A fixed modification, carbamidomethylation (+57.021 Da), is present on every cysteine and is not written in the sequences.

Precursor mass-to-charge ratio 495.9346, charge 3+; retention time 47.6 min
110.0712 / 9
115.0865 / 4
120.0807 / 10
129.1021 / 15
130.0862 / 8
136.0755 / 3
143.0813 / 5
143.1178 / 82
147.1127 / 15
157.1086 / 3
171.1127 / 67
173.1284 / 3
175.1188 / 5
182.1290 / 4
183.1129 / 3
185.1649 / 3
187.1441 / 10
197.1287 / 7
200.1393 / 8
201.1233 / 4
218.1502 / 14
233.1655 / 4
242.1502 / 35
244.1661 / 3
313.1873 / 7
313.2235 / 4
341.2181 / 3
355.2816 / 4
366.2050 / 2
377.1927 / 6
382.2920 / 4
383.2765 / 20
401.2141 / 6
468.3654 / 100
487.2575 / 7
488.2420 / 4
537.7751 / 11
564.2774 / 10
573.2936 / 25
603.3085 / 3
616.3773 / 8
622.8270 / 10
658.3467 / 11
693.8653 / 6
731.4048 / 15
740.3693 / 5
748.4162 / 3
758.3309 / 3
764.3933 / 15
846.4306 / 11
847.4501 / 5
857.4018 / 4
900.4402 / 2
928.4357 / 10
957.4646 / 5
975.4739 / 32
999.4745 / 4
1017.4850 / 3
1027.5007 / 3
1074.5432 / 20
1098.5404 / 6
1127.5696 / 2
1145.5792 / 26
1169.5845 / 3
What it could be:
* VAAVAVEDDRLEAK, probability 99%
Precursor error: -1.0 ppm; Explained intensity: 61%; Backbone bonds with an ion: 11 of 13; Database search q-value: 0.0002; Measured neutral mass: 1484.782 Da
What each peak is:
110.0712 / 9 [?]
115.0865 / 4 [int(AA-CO)]
120.0807 / 10 [?]
129.1021 / 15 [y1-H2O]
130.0862 / 8 [y1-NH3]
136.0755 / 3 [?]
143.0813 / 5 [int(AA)]
143.1178 / 82 [a2]
147.1127 / 15 [y1]
157.1086 / 3 [?]
171.1127 / 67 [b2]
173.1284 / 3 [?]
175.1188 / 5 [?]
182.1290 / 4 [?]
183.1129 / 3 [?]
185.1649 / 3 [?]
187.1441 / 10 [?]
197.1287 / 7 [?]
200.1393 / 8 [y2-H2O]
201.1233 / 4 [y2-NH3]
218.1502 / 14 [y2]
233.1655 / 4 [?]
242.1502 / 35 [b3]
244.1661 / 3 [?]
313.1873 / 7 [int(AAVA)]
313.2235 / 4 [a4]
341.2181 / 3 [b4]
355.2816 / 4 [?]
366.2050 / 2 [y6^2]
377.1927 / 6 [?]
382.2920 / 4 [?]
383.2765 / 20 [?]
401.2141 / 6 [?]
468.3654 / 100 [?]
487.2575 / 7 [?]
488.2420 / 4 [y8^2]
537.7751 / 11 [y9^2]
564.2774 / 10 [?]
573.2936 / 25 [y10^2]
603.3085 / 3 [?]
616.3773 / 8 [y5]
622.8270 / 10 [y11^2]
658.3467 / 11 [y12^2]
693.8653 / 6 [y13^2]
731.4048 / 15 [y6]
740.3693 / 5 [?]
748.4162 / 3 [?]
758.3309 / 3 [?]
764.3933 / 15 [?]
846.4306 / 11 [y7]
847.4501 / 5 [?]
857.4018 / 4 [?]
900.4402 / 2 [?]
928.4357 / 10 [?]
957.4646 / 5 [y8-H2O]
975.4739 / 32 [y8]
999.4745 / 4 [?]
1017.4850 / 3 [?]
1027.5007 / 3 [?]
1074.5432 / 20 [y9]
1098.5404 / 6 [?]
1127.5696 / 2 [y10-H2O]
1145.5792 / 26 [y10]
1169.5845 / 3 [?]

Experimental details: Protease: trypsin. Which instrument and fragmentation? Orbitrap Exploris 480 and HCD.